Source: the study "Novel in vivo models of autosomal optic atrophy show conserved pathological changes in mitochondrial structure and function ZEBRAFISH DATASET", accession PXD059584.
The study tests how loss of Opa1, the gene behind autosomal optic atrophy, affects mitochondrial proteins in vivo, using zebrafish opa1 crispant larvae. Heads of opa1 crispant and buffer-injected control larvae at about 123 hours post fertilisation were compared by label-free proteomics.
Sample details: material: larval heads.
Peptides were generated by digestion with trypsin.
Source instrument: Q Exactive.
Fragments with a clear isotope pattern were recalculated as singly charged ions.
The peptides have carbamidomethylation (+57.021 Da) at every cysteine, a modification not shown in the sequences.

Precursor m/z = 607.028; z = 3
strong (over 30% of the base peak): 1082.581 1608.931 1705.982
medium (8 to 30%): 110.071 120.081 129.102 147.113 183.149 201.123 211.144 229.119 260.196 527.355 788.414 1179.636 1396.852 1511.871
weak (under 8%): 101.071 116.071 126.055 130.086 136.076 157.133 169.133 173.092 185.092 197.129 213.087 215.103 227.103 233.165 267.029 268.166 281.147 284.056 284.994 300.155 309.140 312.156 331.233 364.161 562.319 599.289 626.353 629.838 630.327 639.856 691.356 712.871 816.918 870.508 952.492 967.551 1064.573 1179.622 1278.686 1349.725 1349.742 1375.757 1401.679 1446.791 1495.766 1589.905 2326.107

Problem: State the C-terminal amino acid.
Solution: Lysine [K].

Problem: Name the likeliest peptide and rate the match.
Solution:
#1 IPPDTLTRILGDPVALK | 99%

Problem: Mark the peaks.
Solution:
  129.102 y1-18
  130.086 y1-17
  147.113 y1
  169.133 internal PV-28
  183.149 a2
  185.092 internal PD-28
  197.129 internal PV
  211.144 b2
  213.087 internal PD
  260.196 y2
  268.166 internal PVA
  312.156 internal DPV
  331.233 y3
  527.355 y5
  1396.852 y13
  1511.871 y14
  1608.931 y15
  1705.982 y16

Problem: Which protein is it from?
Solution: Transforming growth factor-beta-induced protein ig-h3 (tgfbi, Q7T1R2), residues 281 to 297.

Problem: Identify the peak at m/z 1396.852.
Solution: You are looking at y13 at m/z 1396.852, which corresponds to the last 13 residues (TLTRILGDPVALK), charge 1+.

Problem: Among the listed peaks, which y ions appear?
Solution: y1, y2, y3, y5, y13, y14, y15 and y16.

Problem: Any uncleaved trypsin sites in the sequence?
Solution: Yes: after R8 (1 in all).